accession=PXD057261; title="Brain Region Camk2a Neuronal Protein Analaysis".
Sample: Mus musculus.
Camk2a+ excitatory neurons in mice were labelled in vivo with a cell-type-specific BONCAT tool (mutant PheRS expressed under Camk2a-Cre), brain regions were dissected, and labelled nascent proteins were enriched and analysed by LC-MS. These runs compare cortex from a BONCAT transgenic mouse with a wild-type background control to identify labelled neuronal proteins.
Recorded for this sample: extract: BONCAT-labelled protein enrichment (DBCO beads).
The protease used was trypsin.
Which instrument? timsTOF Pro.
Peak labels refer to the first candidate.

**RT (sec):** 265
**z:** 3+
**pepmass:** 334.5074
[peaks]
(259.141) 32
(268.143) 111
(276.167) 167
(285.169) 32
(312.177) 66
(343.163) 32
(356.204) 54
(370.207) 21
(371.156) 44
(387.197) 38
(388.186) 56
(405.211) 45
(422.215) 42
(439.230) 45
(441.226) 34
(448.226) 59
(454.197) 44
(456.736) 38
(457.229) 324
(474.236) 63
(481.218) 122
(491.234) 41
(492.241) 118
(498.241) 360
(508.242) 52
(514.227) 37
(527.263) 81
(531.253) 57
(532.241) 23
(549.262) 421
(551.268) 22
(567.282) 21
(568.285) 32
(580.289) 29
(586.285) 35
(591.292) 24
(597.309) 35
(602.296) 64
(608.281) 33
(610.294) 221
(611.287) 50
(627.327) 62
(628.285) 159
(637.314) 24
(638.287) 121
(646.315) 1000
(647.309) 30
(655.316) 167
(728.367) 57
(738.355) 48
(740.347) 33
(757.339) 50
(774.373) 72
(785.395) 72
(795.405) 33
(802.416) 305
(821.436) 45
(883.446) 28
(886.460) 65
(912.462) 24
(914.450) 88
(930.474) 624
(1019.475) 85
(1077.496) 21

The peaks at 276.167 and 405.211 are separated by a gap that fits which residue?
The distance between the peaks is 129.044, which fits the residue mass of glutamate (E), 129.043.

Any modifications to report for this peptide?
No reportable modification.

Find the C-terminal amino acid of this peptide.
R, that is, arginine.

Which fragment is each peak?
y2-17: 259.14
y7^3: 268.14
y2: 276.17
internal QR: 285.17
b3: 356.20
internal PGSE: 371.16
y3-18: 387.20
y3-17: 388.19
y3: 405.21
y8-18^2: 456.74
y8-17^2: 457.23
y4: 492.24
y5-18: 531.25
y5-17: 532.24
y5: 549.26
b6-17: 580.29
b6: 597.31
y6: 646.32
y7-17: 785.40
y7: 802.42
y8-18: 912.46
y8: 930.47

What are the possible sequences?
AQRPGSETR 99%